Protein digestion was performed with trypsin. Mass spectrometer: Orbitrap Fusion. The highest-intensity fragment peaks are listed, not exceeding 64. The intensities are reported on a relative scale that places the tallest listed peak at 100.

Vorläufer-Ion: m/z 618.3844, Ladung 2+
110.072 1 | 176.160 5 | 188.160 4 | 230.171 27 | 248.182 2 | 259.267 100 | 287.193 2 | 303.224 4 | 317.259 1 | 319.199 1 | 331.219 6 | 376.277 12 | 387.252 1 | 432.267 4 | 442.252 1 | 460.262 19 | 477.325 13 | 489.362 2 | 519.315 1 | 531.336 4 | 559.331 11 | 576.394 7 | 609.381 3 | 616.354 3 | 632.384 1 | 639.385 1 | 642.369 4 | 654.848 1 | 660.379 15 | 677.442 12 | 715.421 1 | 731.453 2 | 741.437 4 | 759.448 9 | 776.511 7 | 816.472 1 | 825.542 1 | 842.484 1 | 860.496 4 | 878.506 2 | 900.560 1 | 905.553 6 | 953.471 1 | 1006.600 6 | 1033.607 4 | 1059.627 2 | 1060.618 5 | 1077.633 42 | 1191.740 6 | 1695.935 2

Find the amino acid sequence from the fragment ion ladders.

Neutral mass 1234.754 Da (precursor m/z 618.3844, 2+).

The y ions, taken from the C-terminus, build up from water plus a proton (19.018):
y1 376.277: +357.259 = K(+229.16)
y2 477.325: +101.048 = T
y3 576.394: +99.069 = V
y4 677.442: +101.048 = T
y5 776.511: +99.069 = V
y6 905.553: +129.042 = E
Step from the last y ion to MH+: 330.21 = T with the terminal +229.16

b ions: N-terminus first, starting mass one proton (1.007):
b1 331.219: +330.212 = T with the terminal +229.16
b2 460.262: +129.043 = E
b3 559.331: +99.069 = V
b4 660.379: +101.048 = T
b5 759.448: +99.069 = V
b6 860.496: +101.048 = T
Whole peptide (MH+, less water) minus the last b ion: 357.25 = K(+229.16)

The sequence assigned to this spectrum is (+229.16)-TEVTVTK(+229.16), and its computed mass is 1234.754 Da.

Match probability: 99%
Labelled peaks: intact tag 230.171, a1 303.224, b1 331.219, y1 376.277, a2 432.267, b2-H2O 442.252, b2 460.262, y2 477.325, a3 531.336, b3 559.331, y3 576.394, precursor-H2O^2 609.381, a4 632.384, b4-H2O 642.369, b4 660.379, y4 677.442, a5 731.453, b5-H2O 741.437, b5 759.448, y5 776.511, b6-H2O 842.484, b6 860.496, y6 905.553